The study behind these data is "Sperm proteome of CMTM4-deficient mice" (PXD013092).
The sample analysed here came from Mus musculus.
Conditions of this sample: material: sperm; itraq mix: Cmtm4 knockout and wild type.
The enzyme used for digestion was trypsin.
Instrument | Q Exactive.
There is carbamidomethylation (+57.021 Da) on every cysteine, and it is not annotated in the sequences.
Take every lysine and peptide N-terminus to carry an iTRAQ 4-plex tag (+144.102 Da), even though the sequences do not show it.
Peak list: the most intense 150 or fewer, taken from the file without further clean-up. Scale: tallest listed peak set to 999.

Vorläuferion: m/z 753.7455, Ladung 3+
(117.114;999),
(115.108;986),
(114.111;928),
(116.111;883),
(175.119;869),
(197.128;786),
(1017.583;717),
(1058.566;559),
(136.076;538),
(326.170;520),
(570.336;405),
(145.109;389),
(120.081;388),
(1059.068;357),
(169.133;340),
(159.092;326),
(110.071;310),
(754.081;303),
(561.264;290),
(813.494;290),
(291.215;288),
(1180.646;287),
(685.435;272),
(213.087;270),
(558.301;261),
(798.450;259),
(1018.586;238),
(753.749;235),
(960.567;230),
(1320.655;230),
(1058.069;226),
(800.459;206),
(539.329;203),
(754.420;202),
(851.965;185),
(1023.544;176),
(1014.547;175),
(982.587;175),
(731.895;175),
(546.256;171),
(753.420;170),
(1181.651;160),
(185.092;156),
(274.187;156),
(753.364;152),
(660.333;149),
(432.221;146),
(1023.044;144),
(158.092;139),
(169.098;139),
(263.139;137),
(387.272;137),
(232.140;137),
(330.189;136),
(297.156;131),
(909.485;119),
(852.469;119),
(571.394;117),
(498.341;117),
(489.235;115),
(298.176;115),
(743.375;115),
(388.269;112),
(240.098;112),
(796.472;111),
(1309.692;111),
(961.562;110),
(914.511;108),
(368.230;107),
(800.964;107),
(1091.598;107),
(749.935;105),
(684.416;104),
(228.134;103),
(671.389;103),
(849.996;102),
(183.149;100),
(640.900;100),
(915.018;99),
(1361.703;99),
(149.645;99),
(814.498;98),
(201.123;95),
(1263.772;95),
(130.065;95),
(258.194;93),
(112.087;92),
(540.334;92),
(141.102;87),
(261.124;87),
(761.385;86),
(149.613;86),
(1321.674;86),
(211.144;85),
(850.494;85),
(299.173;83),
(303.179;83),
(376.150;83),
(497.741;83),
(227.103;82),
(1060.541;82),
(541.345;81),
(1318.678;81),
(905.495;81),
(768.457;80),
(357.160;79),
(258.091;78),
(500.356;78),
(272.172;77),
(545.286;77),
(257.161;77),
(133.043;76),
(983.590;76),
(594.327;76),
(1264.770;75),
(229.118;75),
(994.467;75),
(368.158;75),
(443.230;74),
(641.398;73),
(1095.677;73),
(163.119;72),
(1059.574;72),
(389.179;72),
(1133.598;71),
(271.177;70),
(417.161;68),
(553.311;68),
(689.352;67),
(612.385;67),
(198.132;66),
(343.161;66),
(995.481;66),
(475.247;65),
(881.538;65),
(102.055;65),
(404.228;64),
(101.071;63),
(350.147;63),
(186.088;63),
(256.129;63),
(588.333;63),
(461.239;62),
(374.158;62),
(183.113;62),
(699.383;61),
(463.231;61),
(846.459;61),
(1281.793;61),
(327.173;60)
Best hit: SAEEVTMSPAITIMRPILR
Est. probability: 0.99
Modified residues: only the fixed ones; Bonds covered: 10 of 18; Protein: Inositol 1,4,5-trisphosphate-gated calcium channel ITPR2 (Itpr2, Q9Z329); Position in protein: 1905-1923; Species: Mus musculus; Precursor neutral mass: 2258.215 Da; Residues the ladder does not order: P9-R15, P16-L18
Peak annotations: y1 at 175.119, y4 at 498.341, y11²⁺ at 640.900, y12²⁺ at 684.416, y13²⁺ at 749.935, y14²⁺ at 800.459, y15²⁺ at 849.996, y16²⁺ at 914.511, y18²⁺ at 1014.547, b1 at 232.140, b2 at 303.179, b3 at 432.221, b4 at 561.264, b5 at 660.333, b6 at 761.385, y1-NH3 at 158.092, y2-NH3 at 271.177, y6-NH3 at 768.457, y7-NH3 at 881.538, y8-NH3 at 982.587, y9-NH3 at 1095.677, y11-NH3 at 1263.772, b6-H2O at 743.375, a3 at 404.228, precursor³⁺ at 753.749, SPA internal at 256.129, imm E at 102.055, imm R-NH3 at 112.087, whole tag at 145.109, reporter ion at 114.111, reporter ion at 115.108, reporter ion at 116.111, reporter ion at 117.114, y11²⁺ 13C at 641.398, precursor³⁺ 13C at 754.081, precursor³⁺ 13C2 at 754.420, y14²⁺ 13C at 800.964, y15²⁺ 13C at 850.494, y16²⁺ 13C at 915.018, y8-NH3 13C at 983.590, y11-NH3 13C at 1264.770